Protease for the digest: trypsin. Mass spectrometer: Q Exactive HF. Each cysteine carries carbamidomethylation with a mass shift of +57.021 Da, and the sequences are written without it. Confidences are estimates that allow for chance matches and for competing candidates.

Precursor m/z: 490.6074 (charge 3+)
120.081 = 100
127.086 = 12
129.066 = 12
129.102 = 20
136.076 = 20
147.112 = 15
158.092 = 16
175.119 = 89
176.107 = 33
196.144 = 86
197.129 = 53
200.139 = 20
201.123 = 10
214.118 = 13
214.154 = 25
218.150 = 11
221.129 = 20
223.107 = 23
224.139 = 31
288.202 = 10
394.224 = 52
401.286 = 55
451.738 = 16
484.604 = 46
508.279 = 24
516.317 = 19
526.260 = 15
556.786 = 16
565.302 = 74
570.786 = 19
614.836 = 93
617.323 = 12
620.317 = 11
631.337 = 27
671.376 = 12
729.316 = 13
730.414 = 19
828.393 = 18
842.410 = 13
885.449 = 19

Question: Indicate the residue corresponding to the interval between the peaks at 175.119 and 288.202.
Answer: Between the peaks lies a gap of 113.083, matching leucine or isoleucine (L/I), for which the residue mass is 113.084.

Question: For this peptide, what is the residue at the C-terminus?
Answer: R = arginine.

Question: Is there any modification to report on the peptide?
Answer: No, nothing to report.

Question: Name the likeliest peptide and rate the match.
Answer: QLVNIDRDDLLR
Estimated probability: 99%

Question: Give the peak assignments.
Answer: 158.092 is y1-NH3, 175.119 is y1, 214.118 is int(VN), 214.154 is a2, 224.139 is b2-H2O, 288.202 is y2, 394.224 is y6(2+), 401.286 is y3, 451.738 is y7(2+), 484.604 is p-H2O(3+), 508.279 is y8(2+), 516.317 is y4, 526.260 is b9-H2O(2+), 556.786 is y9-NH3(2+), 565.302 is y9(2+), 614.836 is y10(2+), 631.337 is y5, 671.376 is y11(2+), 885.449 is y7-NH3

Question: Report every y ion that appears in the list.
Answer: y1, y2, y3, y4, y5, y6, y7, y8, y9, y10 and y11.